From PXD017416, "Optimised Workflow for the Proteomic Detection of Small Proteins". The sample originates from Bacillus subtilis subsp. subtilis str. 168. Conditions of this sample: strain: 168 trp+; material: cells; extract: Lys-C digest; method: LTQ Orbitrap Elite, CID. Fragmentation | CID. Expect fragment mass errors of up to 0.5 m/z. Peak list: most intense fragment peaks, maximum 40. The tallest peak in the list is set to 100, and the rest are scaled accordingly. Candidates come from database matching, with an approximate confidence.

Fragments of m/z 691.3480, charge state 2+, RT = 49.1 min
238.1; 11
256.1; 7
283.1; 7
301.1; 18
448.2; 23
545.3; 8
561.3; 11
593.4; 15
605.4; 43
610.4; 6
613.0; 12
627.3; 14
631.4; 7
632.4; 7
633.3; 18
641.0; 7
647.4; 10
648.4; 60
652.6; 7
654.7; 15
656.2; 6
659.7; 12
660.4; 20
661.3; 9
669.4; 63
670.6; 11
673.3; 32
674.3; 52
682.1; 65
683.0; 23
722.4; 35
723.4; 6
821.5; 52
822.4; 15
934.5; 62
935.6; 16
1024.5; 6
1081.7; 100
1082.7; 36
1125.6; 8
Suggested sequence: [Carbamidomethyl]-DKFIVEEESTK
P(correct): 90%
Runners-up: none
Formula: C60H96N14O23
Intensity explained: 57%
Protein match: Phosphoenolpyruvate carboxykinase (ATP) (pckA, P54418)
Taxon: Bacillus subtilis
Explained peaks: 593.4: y5; 722.4: y6; 821.5: y7; 934.5: y8; 1081.7: y9; 605.4: y10 2+; 301.1: b2; 448.2: b3; 561.3: b4; 660.4: b5; 283.1: b2-H2O; 682.1: precursor-H2O 2+; 661.3: b5 isotope; 723.4: y6 isotope; 822.4: y7 isotope; 935.6: y8 isotope; 1082.7: y9 isotope